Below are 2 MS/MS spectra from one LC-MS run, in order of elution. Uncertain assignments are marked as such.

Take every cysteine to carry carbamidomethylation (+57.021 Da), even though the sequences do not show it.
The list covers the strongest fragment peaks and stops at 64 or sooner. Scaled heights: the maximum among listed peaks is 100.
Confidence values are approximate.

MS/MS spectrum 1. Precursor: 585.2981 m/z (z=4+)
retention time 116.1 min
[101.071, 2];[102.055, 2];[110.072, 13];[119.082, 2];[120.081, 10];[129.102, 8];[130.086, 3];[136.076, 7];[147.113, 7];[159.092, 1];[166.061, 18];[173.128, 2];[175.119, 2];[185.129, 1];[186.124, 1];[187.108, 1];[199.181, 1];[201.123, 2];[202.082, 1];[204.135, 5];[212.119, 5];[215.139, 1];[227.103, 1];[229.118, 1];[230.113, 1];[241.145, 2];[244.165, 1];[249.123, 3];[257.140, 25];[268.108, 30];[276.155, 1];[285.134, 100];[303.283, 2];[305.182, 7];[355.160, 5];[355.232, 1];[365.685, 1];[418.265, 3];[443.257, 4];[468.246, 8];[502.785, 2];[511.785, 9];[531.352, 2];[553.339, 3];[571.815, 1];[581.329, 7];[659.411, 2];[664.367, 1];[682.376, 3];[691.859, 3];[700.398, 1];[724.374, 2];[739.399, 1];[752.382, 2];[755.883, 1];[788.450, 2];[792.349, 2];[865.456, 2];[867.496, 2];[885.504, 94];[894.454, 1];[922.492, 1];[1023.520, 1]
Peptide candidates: {"GPPTPRTTPTM[+15.9949]SEEPPLDLTGK": 0.25, "HLNHLDISDDKQFTSDIALR": 0.25, "other": 0.50}
More than one sequence is compatible with the scan.
Peaks accounted for for the first candidate: immonium E (102.055), y1-H2O (129.102), y1-NH3 (130.086), y1 (147.113), y2-H2O (186.124), y2-NH3 (187.108), y4-NH3^2 (201.123), y2 (204.135), y3 (305.182), y4 (418.265)

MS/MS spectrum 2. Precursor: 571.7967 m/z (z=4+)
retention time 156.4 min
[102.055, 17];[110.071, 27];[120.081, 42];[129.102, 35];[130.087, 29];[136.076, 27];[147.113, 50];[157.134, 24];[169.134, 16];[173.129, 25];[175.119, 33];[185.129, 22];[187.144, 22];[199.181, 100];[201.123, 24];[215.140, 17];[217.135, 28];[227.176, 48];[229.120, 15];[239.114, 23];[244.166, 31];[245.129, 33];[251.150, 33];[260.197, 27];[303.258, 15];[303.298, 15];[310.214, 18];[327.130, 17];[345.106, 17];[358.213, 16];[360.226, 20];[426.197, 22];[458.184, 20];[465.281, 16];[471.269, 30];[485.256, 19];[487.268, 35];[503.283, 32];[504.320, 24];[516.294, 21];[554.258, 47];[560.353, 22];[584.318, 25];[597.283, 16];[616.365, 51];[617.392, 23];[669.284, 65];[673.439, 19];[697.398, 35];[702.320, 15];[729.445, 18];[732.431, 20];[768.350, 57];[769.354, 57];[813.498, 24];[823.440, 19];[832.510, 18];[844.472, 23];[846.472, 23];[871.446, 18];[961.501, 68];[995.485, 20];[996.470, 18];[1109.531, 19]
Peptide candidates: none found

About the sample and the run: This sample is of Homo sapiens origin. Experimental condition: material: brain tissue; clinical group: control. Digest: trypsin. Acquisition details: instrument Q Exactive HF, fragmentation HCD.